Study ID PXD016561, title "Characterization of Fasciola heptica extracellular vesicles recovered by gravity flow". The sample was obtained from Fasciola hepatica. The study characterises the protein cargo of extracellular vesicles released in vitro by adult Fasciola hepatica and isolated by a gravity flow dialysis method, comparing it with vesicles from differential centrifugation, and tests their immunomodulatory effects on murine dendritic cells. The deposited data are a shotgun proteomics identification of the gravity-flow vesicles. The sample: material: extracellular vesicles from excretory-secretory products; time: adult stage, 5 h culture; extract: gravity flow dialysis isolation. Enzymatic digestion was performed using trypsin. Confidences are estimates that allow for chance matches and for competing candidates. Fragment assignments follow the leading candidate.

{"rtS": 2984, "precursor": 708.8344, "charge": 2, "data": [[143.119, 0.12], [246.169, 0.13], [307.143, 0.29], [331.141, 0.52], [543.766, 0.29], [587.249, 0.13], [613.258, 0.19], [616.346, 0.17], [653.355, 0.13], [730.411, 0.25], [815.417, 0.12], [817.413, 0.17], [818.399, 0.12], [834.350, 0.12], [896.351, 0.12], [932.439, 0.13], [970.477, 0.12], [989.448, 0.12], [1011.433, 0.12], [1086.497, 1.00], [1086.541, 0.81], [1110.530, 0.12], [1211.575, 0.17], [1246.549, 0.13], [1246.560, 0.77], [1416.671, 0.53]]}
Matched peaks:
1086.541  y11
1246.560  y12
331.141  b3
307.143  y2
543.766  y11(2+)
616.346  y5
817.413  y8
932.439  y9
143.119  a2
1110.530  b12
Top candidate: GIC(cam)PGDSGGPLVC(cam)K
Reliability: strong, 90%
Modifications: carbamidomethylation on C3 and carbamidomethylation on C13; Chemical formula: C58H97N17O20S2; Theoretical neutral mass: 1415.6537 Da; Mass error: +0.4 ppm; Share of listed intensity explained: 49%; Bonds covered: 6 of 13; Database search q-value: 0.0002; Protein match: Mast cell tryptase (D915_001658, A0A4E0S2E9); Protein positions: 307-320; Taxon: Fasciola hepatica; Neutral mass: 1415.654 Da; Order taken from the database: G1-I2, P4-G5, S7-G9, P10-V12, C13-K14